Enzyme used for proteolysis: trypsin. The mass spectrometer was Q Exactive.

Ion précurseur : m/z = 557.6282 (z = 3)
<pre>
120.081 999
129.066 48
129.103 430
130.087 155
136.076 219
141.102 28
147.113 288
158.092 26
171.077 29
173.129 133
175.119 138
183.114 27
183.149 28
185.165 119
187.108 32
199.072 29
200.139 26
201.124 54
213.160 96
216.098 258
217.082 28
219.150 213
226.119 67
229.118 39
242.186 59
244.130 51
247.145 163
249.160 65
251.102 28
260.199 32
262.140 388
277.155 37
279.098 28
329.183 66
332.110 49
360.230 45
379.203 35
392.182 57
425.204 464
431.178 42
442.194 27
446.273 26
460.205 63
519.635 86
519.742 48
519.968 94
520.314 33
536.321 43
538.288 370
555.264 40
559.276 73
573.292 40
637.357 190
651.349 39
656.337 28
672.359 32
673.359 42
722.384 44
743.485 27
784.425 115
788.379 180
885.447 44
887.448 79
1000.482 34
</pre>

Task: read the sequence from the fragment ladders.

For the precursor at m/z 557.6282 in charge state 3+, the neutral mass is 1669.863 Da.

y series | from C-terminus | start H2O + H+ (19.018):
y1 147.113: +128.095 = K
y2 262.140: +115.027 = D
y3 425.204: +163.064 = Y
y4 538.288: +113.084 = L/I
y5 637.357: +99.069 = V
y6 784.425: +147.068 = F
Subtract the last y ion from the whole peptide (MH+): 886.45 = a gap that this step does not resolve

b series (read from the N-terminus; start 1.007, a proton):
b2 216.098: +215.091 = maybe N + T, or Q + S; order not shown
b3 329.183: +113.085 = L/I
b 673.359: +344.176 = a gap that this step does not resolve
b 788.379: +115.020 = D
b 887.448: +99.069 = V

Putting the steps together: <215.091>L<344.176>DVFVLYDK. This is not a full sequence. L = Leu or Ile.

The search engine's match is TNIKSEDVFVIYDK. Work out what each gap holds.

TN accounts for the 215.091 gap (calc. 215.091).
KSE accounts for the 344.176 gap (calc. 344.170).
The peptide's calculated mass is 1669.856 Da.

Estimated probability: 0.99
Peak identities:
  120.081 imm. F
  129.103 y1-H2O
  130.087 y1-NH3
  136.076 imm. Y
  147.113 y1
  185.165 int. VI-CO
  199.072 b2-NH3
  213.160 int. VI
  216.098 b2
  217.082 int. SE
  219.150 int. VF-CO
  242.186 int. IK
  244.130 y2-H2O
  247.145 int. VF
  249.160 int. IY-CO
  251.102 int. YD-CO
  262.140 y2
  277.155 int. IY
  279.098 int. YD
  329.183 b3
  332.110 int. SED
  360.230 int. FVI
  392.182 int. IYD
  425.204 y3
  431.178 int. SEDV
  460.205 int. KSED
  538.288 y4
  637.357 y5
  673.359 b6
  784.425 y6
  788.379 b7
  887.448 b8